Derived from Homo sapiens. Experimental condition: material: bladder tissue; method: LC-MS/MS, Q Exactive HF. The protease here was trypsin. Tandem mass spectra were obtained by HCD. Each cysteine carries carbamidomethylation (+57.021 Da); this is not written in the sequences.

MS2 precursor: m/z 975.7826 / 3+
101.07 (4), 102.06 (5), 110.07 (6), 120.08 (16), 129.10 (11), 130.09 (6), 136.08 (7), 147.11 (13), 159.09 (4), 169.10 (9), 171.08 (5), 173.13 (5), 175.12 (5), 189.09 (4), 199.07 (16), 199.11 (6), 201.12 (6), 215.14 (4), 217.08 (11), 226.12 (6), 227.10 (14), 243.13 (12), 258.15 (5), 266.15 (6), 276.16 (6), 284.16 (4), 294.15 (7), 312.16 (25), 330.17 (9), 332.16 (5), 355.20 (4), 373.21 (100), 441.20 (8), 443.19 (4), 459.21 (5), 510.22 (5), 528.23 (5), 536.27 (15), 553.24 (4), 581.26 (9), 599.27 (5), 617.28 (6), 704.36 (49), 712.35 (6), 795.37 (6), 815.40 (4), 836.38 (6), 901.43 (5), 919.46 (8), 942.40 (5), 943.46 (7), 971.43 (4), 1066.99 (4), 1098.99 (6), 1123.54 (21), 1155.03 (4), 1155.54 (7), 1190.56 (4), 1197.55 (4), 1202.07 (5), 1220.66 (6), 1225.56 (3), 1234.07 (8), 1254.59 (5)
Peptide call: ESLESALM[+15.9949]GTHQELEMFGSQPAYPEK - confident, 98%
Modifications: oxidation on M8 | Precursor error: +1.8 ppm | Intensity explained: 84% | Precursor neutral mass: 2924.326 Da | Stretches of unproven order: E1-S2, L7-E15, F17-G18, S19-Q20, P21-A22
Ions assigned: 101.07 (imm Q) | 102.06 (a1) | 110.07 (imm H) | 120.08 (imm F) | 129.10 (y1-H2O) | 130.09 (y1-NH3) | 136.08 (imm Y) | 147.11 (y1) | 169.10 (internal PA) | 173.13 (internal SL-CO) | 189.09 (a2) | 199.07 (b2-H2O) | 199.11 (internal PE-CO) | 201.12 (internal SL) | 215.14 (internal LE-CO) | 217.08 (b2) | 226.12 (internal QP) | 227.10 (internal PE) | 243.13 (internal LE) | 258.15 (y2-H2O) | 276.16 (y2) | 312.16 (b3-H2O) | 330.17 (b3) | 332.16 (internal ALM[+15.9949]) | 355.20 (y3-H2O) | 373.21 (y3) | 441.20 (b4-H2O) | 459.21 (b4) | 528.23 (b5-H2O) | 536.27 (y4) | 599.27 (b6-H2O) | 617.28 (b6) | 704.36 (y6) | 712.35 (b7-H2O) | 815.40 (y7-NH3) | 836.38 (b15++) | 901.43 (y8-H2O) | 919.46 (y8) | 1123.54 (y10) | 1155.03 (y20++) | 1155.54 (y20++ isotope) | 1190.56 (y21++) | 1202.07 (y22-CH4SO++) | 1225.56 (y22-NH3++) | 1234.07 (y22++) | 1254.59 (y11)